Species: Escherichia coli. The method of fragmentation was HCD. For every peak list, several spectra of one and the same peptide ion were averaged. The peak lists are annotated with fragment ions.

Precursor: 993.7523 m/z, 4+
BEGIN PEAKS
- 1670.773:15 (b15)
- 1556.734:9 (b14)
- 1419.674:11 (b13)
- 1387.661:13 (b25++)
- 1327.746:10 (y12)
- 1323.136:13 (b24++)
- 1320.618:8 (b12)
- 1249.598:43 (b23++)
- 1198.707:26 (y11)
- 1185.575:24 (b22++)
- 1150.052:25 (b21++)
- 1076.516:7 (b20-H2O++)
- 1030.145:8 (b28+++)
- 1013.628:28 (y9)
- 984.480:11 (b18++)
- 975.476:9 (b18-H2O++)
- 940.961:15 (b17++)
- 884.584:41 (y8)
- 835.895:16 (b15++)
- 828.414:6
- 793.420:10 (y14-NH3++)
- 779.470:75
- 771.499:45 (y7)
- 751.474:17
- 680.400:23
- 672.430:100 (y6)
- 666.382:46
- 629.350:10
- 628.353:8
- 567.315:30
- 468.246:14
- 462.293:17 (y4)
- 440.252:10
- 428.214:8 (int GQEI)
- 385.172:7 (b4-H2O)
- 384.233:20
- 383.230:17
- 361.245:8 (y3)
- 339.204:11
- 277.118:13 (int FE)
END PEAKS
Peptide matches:
1. ATTEPDGSRYIEVHNPLSTTEAQFEGQEIVPITLTK, probability 0.90
Calculated mass: 3970.9800 Da
Explained intensity: 65%
Cleavages seen: 17 of 35
Protein match: Probable L,D-transpeptidase YbiS (ybiS, P0AAX8)
Residues: 240-275
Organism: Escherichia coli